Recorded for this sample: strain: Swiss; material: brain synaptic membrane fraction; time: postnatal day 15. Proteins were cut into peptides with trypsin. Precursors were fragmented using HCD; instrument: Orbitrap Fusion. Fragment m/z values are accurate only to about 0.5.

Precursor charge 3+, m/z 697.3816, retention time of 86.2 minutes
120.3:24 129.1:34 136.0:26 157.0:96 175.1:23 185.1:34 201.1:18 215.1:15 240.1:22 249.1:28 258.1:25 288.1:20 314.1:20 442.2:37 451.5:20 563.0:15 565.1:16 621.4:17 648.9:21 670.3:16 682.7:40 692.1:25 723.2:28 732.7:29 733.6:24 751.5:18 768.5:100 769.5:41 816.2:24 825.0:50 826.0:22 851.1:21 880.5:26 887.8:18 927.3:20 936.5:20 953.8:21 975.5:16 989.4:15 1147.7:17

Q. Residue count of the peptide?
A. The peptide has 19 residues.

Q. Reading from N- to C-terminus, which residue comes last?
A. R (arginine).

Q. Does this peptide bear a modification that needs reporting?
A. Modifications to report: none.

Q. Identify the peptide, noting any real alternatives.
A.
1) LAEQIATLCATLKEYPAVR (almost certain, 99%)

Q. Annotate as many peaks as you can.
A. y1 at 175.1, y8 at 975.5, y10 at 1147.7, y12^2 at 682.7, y14^2 at 768.5, y17^2 at 953.8, y18^2 at 989.4, b2 at 185.1, b3 at 314.1, a2 or y1-H2O at 157.0, y4 or b4 at 442.2, b13-NH3^2 or b13-H2O^2 at 670.3, y15^2 or b15^2 at 825.0, Imm-Y at 136.0

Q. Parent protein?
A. Syntaxin-binding protein 1 (Stxbp1, O08599), residues 172 to 190.

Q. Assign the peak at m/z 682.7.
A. The peak at m/z 682.7 is y12^2: the last 12 residues (LCATLKEYPAVR), charge 2+.

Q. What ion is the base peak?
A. m/z 768.5 is due to y14^2, that is, the last 14 residues (ATLCATLKEYPAVR), charge 2+.

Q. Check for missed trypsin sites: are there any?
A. The number of missed sites is 1: after K13.